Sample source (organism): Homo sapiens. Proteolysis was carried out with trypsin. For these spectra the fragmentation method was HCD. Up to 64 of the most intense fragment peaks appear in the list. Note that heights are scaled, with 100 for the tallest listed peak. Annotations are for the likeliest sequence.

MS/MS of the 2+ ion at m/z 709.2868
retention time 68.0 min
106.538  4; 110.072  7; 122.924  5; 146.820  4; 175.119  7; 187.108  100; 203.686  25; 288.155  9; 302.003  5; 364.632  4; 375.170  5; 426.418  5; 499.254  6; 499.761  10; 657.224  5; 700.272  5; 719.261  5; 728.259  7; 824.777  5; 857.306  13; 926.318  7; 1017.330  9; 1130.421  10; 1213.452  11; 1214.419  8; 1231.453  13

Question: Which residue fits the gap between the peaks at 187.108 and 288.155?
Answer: For a gap of 101.047, the match is threonine (T), with residue mass 101.048.

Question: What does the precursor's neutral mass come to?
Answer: Using (m/z − 1.00728) × 2, the mass is 1416.559 Da.

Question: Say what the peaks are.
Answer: 110.072 (imm(H)) | 187.108 (y2) | 288.155 (y3) | 364.632 (b6++) | 375.170 (int(C[+57.0215]LT)) | 657.224 (b5) | 700.272 (prec-H2O++) | 728.259 (b6) | 857.306 (b7) | 1017.330 (b8) | 1130.421 (b9) | 1213.452 (b10-H2O) | 1214.419 (b10-NH3) | 1231.453 (b10)

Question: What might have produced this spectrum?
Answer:
  HNNC[+57.0215]MAEC[+57.0215]LTPA: 0.99

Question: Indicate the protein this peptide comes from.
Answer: Creatine kinase S-type, mitochondrial (CKMT2, P17540), residues 60 to 71.

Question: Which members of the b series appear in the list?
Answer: b5, b6, b7, b8, b9 and b10.

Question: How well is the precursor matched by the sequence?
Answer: Error +0.4 ppm vs. calculated m/z 709.2865.